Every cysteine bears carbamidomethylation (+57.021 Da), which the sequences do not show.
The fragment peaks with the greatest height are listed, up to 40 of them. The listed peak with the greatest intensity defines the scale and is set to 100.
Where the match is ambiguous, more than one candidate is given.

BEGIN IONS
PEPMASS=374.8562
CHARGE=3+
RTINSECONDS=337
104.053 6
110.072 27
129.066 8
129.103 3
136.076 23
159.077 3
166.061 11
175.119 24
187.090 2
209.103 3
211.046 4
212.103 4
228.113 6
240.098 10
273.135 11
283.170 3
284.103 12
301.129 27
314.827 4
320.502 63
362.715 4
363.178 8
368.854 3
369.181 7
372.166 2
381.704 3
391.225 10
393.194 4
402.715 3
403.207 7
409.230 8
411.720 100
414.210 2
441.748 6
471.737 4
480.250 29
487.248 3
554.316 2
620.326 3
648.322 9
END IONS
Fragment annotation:
y1 175.119
y3 409.230
y4^2 283.170
y7^2 411.720
y8^2 480.250
y8^3 320.502
b2 301.129
b3 372.166
y7-H2O^2 402.715
y7-NH3^2 403.207
y8-NH3^2 471.737
a2 273.135
parent-H2O^3 368.854
parent-NH3^3 369.181
int. AG 129.066
int. HA 209.103
int. AGER 414.210
Imm-H 110.072
Imm-Y 136.076
Match: YHAGERPHR, very high, 99%
Modifications: none
Calculated monoisotopic mass: 1121.5479 Da
Intensity explained: 76%
From protein: Zinc finger protein 316 (ZNF316, A6NFI3)
Residues: 712-720
Species: Homo sapiens
Order not shown by the fragments: G4-E5, P7-H8

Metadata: Taxon: Homo sapiens. Conditions of this sample: strain: U2OS; material: cells; method: Q Exactive HF; fraction: F2. Digestion was done with trypsin. The data were collected using HCD fragmentation.